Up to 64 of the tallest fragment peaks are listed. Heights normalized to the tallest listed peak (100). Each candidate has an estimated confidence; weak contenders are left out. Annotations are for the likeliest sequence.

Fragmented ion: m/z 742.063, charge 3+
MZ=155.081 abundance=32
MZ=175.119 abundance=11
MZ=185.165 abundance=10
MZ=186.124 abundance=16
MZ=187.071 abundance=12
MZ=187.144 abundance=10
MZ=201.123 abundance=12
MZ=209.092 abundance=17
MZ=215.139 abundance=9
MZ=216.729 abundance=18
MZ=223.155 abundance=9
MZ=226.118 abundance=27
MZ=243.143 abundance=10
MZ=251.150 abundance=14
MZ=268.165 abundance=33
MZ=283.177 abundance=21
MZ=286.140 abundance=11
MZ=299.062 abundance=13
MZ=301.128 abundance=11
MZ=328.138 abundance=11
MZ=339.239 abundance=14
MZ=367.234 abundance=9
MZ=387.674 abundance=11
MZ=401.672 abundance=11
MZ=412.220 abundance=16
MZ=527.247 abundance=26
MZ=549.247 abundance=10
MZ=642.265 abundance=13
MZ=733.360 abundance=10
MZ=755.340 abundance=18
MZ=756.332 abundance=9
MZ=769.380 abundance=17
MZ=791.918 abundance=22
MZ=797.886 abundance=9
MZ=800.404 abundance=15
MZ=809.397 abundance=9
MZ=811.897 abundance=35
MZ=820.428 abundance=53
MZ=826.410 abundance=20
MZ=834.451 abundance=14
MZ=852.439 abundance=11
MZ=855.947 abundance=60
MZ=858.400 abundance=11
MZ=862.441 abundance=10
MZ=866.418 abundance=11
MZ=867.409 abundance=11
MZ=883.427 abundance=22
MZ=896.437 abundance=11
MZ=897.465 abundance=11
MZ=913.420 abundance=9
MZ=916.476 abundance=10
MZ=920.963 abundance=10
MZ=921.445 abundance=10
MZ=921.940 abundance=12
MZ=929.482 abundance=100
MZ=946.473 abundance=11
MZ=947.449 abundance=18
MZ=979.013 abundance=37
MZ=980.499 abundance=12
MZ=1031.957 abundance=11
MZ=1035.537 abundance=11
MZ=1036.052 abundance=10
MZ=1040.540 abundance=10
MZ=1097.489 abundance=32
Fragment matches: y(1) 175.119, y(13)++ 791.918, y(14)++ 820.428, y(15)++ 855.947, y(16)++ 929.482, y(17)++ 979.013, b(2) 155.081, b(3) 268.165, b(4) 367.234, y(16)-NH3++ 920.963, a(4) 339.239, internal AGP 226.118
Sequence: GPLVFAGPIFMNHREQALAR
Match confidence: 0.90
Modified residues: none; Chemical formula: C101H158N30O25S; Monoisotopic mass: 2223.1735 Da; Intensity explained: 37%; Neutral mass: 2223.167 Da; Stretches of unproven order: G1-P2, P8-A19

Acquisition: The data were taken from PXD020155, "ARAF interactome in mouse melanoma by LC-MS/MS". Sample source (organism): Mus musculus. NP40 lysis; anti-ARAF immunoprecipitation with protein-A magnetic beads; on-bead trypsin/LysC digestion; C18 StageTip desalting; nanoLC on a 50 cm C18 column; Q Exactive HF-X, data-dependent top-20 HCD, label-free. Experimental condition: strain: NRAS-mutated mouse melanoma cells; material: cultured melanoma cells; medium: HAM F-12 with 10% fetal bovine serum; extract: anti-ARAF immunoprecipitation, on-bead tryptic digest. Digestion was done with trypsin. The fragmentation method was HCD, and the measurements were made on Q Exactive HF-X.